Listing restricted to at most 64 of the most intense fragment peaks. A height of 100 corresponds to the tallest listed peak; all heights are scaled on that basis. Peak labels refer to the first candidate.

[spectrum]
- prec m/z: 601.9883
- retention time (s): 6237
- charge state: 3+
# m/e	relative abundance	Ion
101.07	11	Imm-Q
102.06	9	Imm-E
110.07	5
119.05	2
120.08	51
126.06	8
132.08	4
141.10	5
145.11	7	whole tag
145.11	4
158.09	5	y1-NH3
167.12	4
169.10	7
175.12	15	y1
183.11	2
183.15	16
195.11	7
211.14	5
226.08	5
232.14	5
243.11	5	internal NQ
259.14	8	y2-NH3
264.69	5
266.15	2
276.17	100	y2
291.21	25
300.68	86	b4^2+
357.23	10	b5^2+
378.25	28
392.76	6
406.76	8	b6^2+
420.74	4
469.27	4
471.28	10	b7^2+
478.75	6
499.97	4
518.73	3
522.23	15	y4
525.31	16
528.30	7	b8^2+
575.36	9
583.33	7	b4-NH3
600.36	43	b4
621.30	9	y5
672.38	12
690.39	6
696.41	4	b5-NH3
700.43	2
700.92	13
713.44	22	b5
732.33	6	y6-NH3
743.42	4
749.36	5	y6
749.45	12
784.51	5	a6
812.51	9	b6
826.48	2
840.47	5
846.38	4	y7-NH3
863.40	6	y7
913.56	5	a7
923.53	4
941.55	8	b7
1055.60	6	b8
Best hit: [+144.1021]-IRADIVENQVMDTR
Probability correct: 0.99
Modifications: an iTRAQ 4-plex tag on the N-terminus
Elemental formula: C72[13C]3H130N23[15N]O25S
Theoretical neutral mass: 1802.9431 Da
Precursor error: +0.0 ppm
Bonds covered: 9 of 13
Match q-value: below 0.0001
Protein: Glutathione S-transferase Mu 1 (Gstm1, P10649)
Location: 95-108
Protein's organism: Mus musculus
Measured neutral mass: 1802.943 Da

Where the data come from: organism=Mus musculus. Conditions of this sample: material: primary astrocytes; extract: singly phosphorylated peptides; fraction: 2. The protease used was trypsin. Instrument for these spectra: Q Exactive.